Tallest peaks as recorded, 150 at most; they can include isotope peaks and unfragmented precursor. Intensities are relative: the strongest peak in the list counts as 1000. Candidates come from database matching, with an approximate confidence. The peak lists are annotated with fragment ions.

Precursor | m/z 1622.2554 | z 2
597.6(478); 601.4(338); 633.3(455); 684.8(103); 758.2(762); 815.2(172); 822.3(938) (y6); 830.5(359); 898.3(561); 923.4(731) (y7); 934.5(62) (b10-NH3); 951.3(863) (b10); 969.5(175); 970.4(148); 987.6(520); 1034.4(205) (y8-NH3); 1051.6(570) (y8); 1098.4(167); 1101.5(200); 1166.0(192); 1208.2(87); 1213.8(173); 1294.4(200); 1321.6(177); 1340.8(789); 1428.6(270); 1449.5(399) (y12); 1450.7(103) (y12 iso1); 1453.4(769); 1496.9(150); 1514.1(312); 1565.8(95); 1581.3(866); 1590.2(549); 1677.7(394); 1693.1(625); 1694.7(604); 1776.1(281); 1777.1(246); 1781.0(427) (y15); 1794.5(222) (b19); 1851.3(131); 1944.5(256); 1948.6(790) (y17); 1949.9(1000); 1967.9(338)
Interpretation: VASSSSGNNFLSGSPASPM(ox)GDILQTPQFQM(ox)R [0.90]
Formula: C136H215N39O49S2 | Bonds covered: 7 of 30 | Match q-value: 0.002

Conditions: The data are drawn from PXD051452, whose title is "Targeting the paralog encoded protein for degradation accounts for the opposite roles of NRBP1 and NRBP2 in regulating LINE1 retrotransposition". Sample organism: Homo sapiens. Sample conditions: strain: MCF-7; material: cells; extract: immunoprecipitate, in-gel trypsin digest. Cleaved with trypsin. MS2 resolution: low (0.5 m/z tolerance).